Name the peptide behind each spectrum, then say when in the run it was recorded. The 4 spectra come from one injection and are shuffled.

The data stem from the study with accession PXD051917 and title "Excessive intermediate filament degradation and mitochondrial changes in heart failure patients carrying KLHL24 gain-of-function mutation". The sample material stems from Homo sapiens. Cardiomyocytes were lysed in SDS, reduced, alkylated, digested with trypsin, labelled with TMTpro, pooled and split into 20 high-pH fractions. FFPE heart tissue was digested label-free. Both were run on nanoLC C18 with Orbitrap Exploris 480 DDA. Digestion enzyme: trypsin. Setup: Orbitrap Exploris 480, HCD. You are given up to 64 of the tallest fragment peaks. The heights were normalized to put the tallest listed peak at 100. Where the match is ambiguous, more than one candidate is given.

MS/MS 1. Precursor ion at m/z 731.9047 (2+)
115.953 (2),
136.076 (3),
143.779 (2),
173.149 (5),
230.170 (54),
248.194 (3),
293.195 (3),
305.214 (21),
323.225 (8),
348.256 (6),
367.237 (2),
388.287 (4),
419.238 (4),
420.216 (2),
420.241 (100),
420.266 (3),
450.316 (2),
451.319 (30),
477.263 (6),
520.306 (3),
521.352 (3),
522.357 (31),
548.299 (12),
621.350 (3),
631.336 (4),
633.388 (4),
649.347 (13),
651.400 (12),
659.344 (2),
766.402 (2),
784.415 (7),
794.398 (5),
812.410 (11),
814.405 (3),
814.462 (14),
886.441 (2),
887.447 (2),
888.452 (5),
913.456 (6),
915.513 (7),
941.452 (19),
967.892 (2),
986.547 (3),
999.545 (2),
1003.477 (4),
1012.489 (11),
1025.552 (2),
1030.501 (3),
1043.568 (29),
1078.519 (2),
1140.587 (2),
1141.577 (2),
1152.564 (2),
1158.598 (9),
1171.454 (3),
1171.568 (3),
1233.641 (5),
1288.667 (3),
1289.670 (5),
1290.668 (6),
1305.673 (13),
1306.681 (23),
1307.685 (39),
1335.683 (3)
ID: [TMTpro]-N[Deamidated]GATYEAK[TMTpro] - confident
Interpreted peaks: 420.241 [b(1)], 522.357 [y(2)], 451.319 [y(1)], 1043.568 [y(7)], 305.214 [intact tag], 941.452 [b(6)], 814.462 [y(4)], 649.347 [b(4)], 651.400 [y(3)], 548.299 [b(3)], 812.410 [b(5)], 1012.489 [b(7)], 915.513 [y(5)], 784.415 [a(5)], 477.263 [b(2)], 913.456 [a(6)], 794.398 [b(5)-H2O], 633.388 [y(3)-H2O], 631.336 [b(4)-H2O], 621.350 [a(4)], 520.306 [a(3)], 986.547 [y(6)], 136.076 [imm Y], 1025.552 [y(7)-H2O]
Elution time: 61.4 minutes

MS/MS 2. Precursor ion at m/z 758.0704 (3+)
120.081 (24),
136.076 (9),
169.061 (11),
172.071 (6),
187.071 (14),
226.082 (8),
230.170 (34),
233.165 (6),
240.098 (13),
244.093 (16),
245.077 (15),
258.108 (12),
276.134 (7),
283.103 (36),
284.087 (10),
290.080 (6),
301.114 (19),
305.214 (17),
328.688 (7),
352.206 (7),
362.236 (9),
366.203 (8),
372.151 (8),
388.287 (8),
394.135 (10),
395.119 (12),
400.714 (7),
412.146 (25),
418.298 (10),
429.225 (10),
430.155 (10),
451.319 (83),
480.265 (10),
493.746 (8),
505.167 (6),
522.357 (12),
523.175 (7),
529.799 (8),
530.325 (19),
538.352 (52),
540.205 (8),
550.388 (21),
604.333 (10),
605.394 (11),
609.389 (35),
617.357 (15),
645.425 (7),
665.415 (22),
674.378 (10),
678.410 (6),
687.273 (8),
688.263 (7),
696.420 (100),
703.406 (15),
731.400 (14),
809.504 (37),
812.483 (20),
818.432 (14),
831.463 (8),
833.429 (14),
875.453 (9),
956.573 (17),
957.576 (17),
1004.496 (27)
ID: [TMTpro]-GPASGGSGEVDELFDVK[TMTpro] - confident
Interpreted peaks: 451.319 [y(1)], 1004.496 [b(9)], 120.081 [imm F], 665.415 [y(3)], 550.388 [y(2)], 812.483 [y(4)], 530.325 [b(3)], 305.214 [intact tag], 703.406 [a(6)], 617.357 [b(4)], 731.400 [b(6)], 818.432 [b(7)], 674.378 [b(5)], 362.236 [b(1)], 875.453 [b(8)]
Elution time: 106.3 minutes

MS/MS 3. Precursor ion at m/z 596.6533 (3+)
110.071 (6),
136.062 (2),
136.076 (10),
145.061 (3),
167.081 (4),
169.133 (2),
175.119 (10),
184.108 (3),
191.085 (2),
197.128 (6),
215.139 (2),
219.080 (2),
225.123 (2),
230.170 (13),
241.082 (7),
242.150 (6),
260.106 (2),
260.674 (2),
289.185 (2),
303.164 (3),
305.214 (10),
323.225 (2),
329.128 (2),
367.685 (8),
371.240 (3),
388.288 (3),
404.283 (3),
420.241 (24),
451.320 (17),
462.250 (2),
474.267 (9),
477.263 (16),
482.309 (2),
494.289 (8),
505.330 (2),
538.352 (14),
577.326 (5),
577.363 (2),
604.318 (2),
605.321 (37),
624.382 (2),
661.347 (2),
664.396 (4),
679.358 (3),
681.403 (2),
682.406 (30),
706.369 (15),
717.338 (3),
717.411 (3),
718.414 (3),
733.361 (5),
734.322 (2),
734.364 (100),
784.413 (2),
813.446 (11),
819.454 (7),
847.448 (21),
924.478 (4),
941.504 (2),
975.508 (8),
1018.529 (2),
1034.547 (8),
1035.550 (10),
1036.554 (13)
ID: [TMTpro]-N[Deamidated]GQEIQMSGSK[TMTpro] - confident
Interpreted peaks: 734.364 [b(4)], 605.321 [b(3)], 682.406 [y(4)], 420.241 [b(1)], 847.448 [b(5)], 451.320 [y(1)], 477.263 [b(2)], 706.369 [a(4)], 538.352 [y(2)], 813.446 [y(5)], 305.214 [intact tag], 975.508 [b(6)], 819.454 [a(5)], 242.150 [internal IQ], 577.326 [a(3)], 664.396 [y(4)-H2O], 924.478 [y(6)-NH3], 717.338 [b(4)-NH3], 145.061 [internal SG], 289.185 [y(3)-H2O^2], 462.250 [y(6)-H2O^2], 941.504 [y(6)], 219.080 [internal MS], 191.085 [internal MS-CO], 260.106 [internal QM], 260.674 [y(2)-H2O^2], 577.363 [y(3)-H2O]
Elution time: 69.7 minutes

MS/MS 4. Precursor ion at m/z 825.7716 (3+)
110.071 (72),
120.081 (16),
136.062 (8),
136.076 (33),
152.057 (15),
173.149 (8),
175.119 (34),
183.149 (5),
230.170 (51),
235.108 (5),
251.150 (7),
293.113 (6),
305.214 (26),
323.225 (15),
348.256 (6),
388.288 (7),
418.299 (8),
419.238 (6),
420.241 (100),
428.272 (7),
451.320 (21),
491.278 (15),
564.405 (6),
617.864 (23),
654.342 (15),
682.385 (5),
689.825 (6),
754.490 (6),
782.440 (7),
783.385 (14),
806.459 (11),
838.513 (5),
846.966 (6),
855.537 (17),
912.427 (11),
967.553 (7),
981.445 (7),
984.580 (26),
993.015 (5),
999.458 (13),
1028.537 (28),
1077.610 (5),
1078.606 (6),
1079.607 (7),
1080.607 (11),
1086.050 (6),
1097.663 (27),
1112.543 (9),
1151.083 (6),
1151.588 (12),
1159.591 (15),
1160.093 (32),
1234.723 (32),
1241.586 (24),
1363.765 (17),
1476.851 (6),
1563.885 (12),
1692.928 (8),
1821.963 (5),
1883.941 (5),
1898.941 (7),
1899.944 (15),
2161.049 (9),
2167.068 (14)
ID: [TMTpro]-N[Deamidated]AYEESLEHLETFK[TMTpro]R - confident
Interpreted peaks: 420.241 [b(1)], 110.071 [imm H], 175.119 [y(1)], 136.076 [imm Y], 1234.723 [y(7)], 1028.537 [y(14)^2], 1097.663 [y(6)], 984.580 [y(5)], 305.214 [intact tag], 1241.586 [b(8)], 617.864 [y(7)^2], 855.537 [y(4)], 1363.765 [y(8)], 120.081 [imm F], 654.342 [b(3)], 491.278 [b(2)], 783.385 [b(4)], 999.458 [b(6)], 1563.885 [y(10)], 912.427 [b(5)], 1112.543 [b(7)], 1692.928 [y(11)], 981.445 [b(6)-H2O], 428.272 [y(4)^2], 967.553 [y(5)-NH3], 251.150 [internal HL], 782.440 [y(10)^2], 846.966 [y(11)^2], 689.825 [b(9)^2], 754.490 [y(3)], 293.113 [internal YE], 1476.851 [y(9)], 682.385 [y(8)^2], 993.015 [y(13)^2], 235.108 [internal AY], 1821.963 [y(12)], 838.513 [y(4)-NH3]
Elution time: 98.5 minutes